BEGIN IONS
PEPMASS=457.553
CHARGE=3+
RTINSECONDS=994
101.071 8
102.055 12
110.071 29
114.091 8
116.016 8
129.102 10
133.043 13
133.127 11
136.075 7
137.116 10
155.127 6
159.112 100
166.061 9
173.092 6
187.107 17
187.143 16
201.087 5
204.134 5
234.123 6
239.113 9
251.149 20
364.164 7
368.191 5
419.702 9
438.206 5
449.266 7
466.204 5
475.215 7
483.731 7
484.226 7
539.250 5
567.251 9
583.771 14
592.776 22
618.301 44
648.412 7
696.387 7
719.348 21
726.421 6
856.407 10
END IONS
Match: SVAEQHTPVC[Carbamidomethyl]SR
Conf.: highly likely
Modified residues: carbamidomethylation on C10 | Elemental formula: C55H91N19O20S | Calculated monoisotopic mass: 1369.6408 Da | Bond coverage: 4 of 11 | Species: Homo sapiens | Precursor neutral mass: 1369.637 Da
Annotation:
- 618.301: y5
- 719.348: y6
- 856.407: y7
- 592.776: y10^2+
- 187.107: b2
- 419.702: y7-H2O^2+
- 483.731: y8-H2O^2+
- 484.226: y8-NH3^2+
- 583.771: y10-H2O^2+
- 159.112: a2
- 173.092: int. AE-CO
- 201.087: int. AE
- 239.113: int. HT
- 466.204: int. AEQH
- 101.071: Q immonium
- 102.055: E immonium
- 110.071: H immonium
- 133.043: C(cam) immonium

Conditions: In terms of species, the sample is from Homo sapiens. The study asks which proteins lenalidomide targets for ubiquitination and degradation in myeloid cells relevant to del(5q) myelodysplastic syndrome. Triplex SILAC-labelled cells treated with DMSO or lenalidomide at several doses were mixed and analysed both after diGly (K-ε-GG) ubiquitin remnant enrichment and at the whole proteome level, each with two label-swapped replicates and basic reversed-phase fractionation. Conditions of this sample: extract: whole proteome; method: triplex SILAC (light/medium/heavy), basic reversed-phase fractionation, Q Exactive; silac mix: light lenalidomide 1 uM, medium lenalidomide 10 uM, heavy DMSO; fraction: 10. Proteolysis was carried out with trypsin. MS2 fragmentation method: HCD.